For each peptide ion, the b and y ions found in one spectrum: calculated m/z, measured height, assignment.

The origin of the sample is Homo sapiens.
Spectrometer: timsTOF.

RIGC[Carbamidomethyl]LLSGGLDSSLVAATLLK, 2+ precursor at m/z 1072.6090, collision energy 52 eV
  260.1969: 1.000 = y2
  373.2809: 0.858 = y3
  474.3286: 0.590 = y4
  545.3657: 0.606 = y5
  600.3286: 0.496 = b5
  616.4028: 0.984 = y6
  713.4127: 0.228 = b6
  715.4713: 0.291 = y7
  800.4447: 0.331 = b7
  1142.5986: 0.150 = b11
  1316.6627: 0.307 = b13

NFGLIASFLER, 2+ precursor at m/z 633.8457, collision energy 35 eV
  319.1401: 0.139 = b3
  432.2242: 0.255 = b4
  651.3461: 0.279 = y5
  722.3832: 1.000 = y6
  835.4672: 0.327 = y7
  948.5513: 0.594 = y8
  1005.5728: 0.467 = y9

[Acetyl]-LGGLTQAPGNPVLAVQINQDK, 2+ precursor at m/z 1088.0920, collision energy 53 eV
  262.1397: 1.000 = y2
  390.1983: 0.583 = y3
  504.2412: 0.868 = y4
  617.3253: 0.945 = y5
  745.3839: 0.813 = y6
  837.4465: 0.758 = b9
  844.4523: 0.648 = y7
  915.4894: 0.879 = y8
  951.4894: 0.978 = b10
  1028.5735: 0.703 = y9
  1147.6106: 0.714 = b12
  1224.6947: 0.769 = y11
  1260.6947: 0.275 = b13
  1338.7375: 0.264 = y12
  1492.8118: 0.253 = y14
  1563.8489: 0.769 = y15

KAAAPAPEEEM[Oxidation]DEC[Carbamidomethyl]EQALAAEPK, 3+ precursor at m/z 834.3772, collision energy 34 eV
  244.1656: 0.634 = y2
  373.2082: 0.580 = y3
  439.2664: 0.504 = b5
  444.2453: 0.496 = y4
  478.7560: 1.000 = y9^2
  510.3035: 0.542 = b6
  515.2824: 0.954 = y5
  558.7714: 0.725 = y10^2
  607.3562: 0.092 = b7
  628.3665: 0.687 = y6
  628.7768: 0.916 = b12^2
  680.8061: 0.443 = y12^2
  693.2981: 0.908 = b13^2
  699.4036: 0.305 = y7
  736.3988: 0.794 = b8
  773.3134: 0.237 = b14^2
  827.4622: 0.489 = y8
  837.8347: 0.557 = b15^2
  865.4414: 0.244 = b9
  937.3826: 0.511 = b17^2
  956.5048: 0.618 = y9
  993.9246: 0.573 = b18^2
  994.4840: 0.336 = b10
  996.4141: 0.511 = y17^2
  1029.4431: 0.870 = b19^2
  1064.9617: 0.496 = b20^2
  1080.4590: 0.611 = y19^2
  1116.5354: 0.298 = y10
  1129.4830: 0.450 = b21^2
  1360.6050: 0.298 = y12
  1385.5890: 0.382 = b13
  1545.6196: 0.214 = b14

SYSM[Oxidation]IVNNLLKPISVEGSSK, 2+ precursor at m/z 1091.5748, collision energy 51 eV
  321.1768: 0.669 = y3
  378.1983: 0.461 = y4
  485.1701: 0.383 = b4
  507.2409: 0.565 = y5
  598.2542: 0.348 = b5
  606.3093: 1.000 = y6
  693.3414: 0.261 = y7
  697.3225: 0.443 = b6
  806.4254: 0.400 = y8
  903.4782: 0.348 = y9
  925.4084: 0.183 = b8

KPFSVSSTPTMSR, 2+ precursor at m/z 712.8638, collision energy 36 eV
  373.2234: 0.832 = b3
  559.3239: 0.482 = b5
  591.2919: 0.892 = y5
  646.3559: 0.650 = b6
  692.3396: 1.000 = y6
  733.3879: 0.385 = b7
  779.3716: 0.578 = y7
  834.4356: 0.398 = b8
  866.4036: 0.879 = y8
  965.4720: 0.422 = y9
  1052.5040: 0.614 = y10
  1296.6252: 0.626 = y12